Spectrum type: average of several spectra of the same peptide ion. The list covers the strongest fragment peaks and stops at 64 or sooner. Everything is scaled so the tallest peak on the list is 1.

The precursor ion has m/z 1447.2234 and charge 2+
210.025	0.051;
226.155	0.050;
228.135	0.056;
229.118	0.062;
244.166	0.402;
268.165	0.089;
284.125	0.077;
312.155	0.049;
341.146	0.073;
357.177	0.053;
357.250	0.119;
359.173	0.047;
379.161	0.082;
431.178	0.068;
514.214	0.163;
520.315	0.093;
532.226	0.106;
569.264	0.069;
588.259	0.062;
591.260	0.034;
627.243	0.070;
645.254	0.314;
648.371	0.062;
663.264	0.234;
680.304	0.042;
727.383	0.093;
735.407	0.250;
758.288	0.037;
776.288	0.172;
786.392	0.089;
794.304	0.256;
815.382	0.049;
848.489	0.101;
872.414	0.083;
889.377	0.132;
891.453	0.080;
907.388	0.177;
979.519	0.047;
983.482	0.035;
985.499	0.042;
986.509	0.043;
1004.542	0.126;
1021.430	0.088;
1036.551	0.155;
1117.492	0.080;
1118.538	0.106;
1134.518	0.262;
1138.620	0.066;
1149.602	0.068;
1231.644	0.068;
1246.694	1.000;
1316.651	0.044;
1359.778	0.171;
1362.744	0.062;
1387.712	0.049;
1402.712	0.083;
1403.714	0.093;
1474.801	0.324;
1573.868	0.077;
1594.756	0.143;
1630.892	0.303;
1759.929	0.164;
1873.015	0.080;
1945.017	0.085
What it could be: {"N(+0.98)SVETMMVNLEGVEIPLGMISQYLPK": "very strong"}
Elemental formula: C127H209N29O41S3 | Backbone bonds with an ion: 14 of 25 | Order not shown by the fragments: N1-E4, V8-E14, P16-L17, P25-K26
Marked peaks: 244.166 is y2, 357.250 is y3, 520.315 is y4, 648.371 is y5, 735.407 is y6, 848.489 is y7, 979.519 is y8, 1036.551 is y9, 1246.694 is y11, 1359.778 is y12, 431.178 is b4, 532.226 is b5, 663.264 is b6, 794.304 is b7, 226.155 is y2-H2O, 284.125 is b3-H2O, 514.214 is b5-H2O, 645.254 is b6-H2O, 776.288 is b7-H2O, 228.135 is NL internal, 229.118 is VE internal, 268.165 is PLG internal, 357.177 is NLE internal, 379.161 is SQY internal

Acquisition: The sample was sourced from Escherichia coli. Peptide fragmentation: HCD.